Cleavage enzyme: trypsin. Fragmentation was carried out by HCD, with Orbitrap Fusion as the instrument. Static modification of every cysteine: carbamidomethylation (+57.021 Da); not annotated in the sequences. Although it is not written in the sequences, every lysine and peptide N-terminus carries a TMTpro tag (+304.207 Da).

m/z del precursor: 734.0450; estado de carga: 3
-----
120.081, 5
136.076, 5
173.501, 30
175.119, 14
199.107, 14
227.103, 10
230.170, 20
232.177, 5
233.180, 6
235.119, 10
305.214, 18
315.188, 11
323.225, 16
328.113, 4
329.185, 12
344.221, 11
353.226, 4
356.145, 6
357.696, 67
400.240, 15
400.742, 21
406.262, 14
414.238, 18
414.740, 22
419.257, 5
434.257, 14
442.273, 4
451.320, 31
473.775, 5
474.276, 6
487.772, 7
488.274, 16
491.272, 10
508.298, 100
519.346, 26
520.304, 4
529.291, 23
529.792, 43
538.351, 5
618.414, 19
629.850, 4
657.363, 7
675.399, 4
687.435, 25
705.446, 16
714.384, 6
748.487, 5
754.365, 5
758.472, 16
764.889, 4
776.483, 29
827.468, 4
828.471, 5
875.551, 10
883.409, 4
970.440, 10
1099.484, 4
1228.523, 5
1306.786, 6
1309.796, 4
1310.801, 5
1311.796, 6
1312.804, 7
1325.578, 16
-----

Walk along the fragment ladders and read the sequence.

At charge 3+, a precursor m/z of 734.0450 gives a neutral mass of 2199.113 Da.

The y ladder begins at 19.018 (water plus a proton) and is read from the C-terminus:
y1 175.119: +156.101 = R
y(n) 508.298: +333.179 = a gap, not read here
y(n) 754.365: +246.067 = a gap (could be D + M, in either order)
y(n) 883.409: +129.044 = E
y(n) 970.440: +87.031 = S
y(n) 1099.484: +129.044 = E
y(n) 1228.523: +129.039 = E
y(n) 1325.578: +97.055 = P
Remaining mass between the last y ion and MH+: 874.54 = a gap, not read here

b ladder from the N-terminus, baseline proton = 1.007:
b1 406.262: +405.255 = T with the terminal +304.21
b2 519.346: +113.084 = L/I
b3 618.414: +99.068 = V
b4 705.446: +87.032 = S
b5 776.483: +71.037 = A
b6 875.551: +99.068 = V

From these steps alone: TLVSAVPEESE<246.067><333.179>R. L stands for leucine or isoleucine, which have the same mass.

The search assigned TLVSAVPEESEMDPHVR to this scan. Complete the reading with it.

246.067 Da is MD, whose residues add up to 246.067.
333.179 Da is PHV, whose residues add up to 333.180.
Total: 2199.117 Da calculated, 2199.113 Da from the precursor.

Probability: 99%
Annotated peaks: y1+ 175.119; intact tag 305.214; int PEE 356.145; b1+ 406.262; y4-NH3+ 491.272; y4+ 508.298; b2+ 519.346; b3+ 618.414; b4-H2O+ 687.435; b4+ 705.446; a5+ 748.487; y6+ 754.365; b5-H2O+ 758.472; b5+ 776.483; b6+ 875.551; y7+ 883.409; y8+ 970.440; y9+ 1099.484; y10+ 1228.523; y11+ 1325.578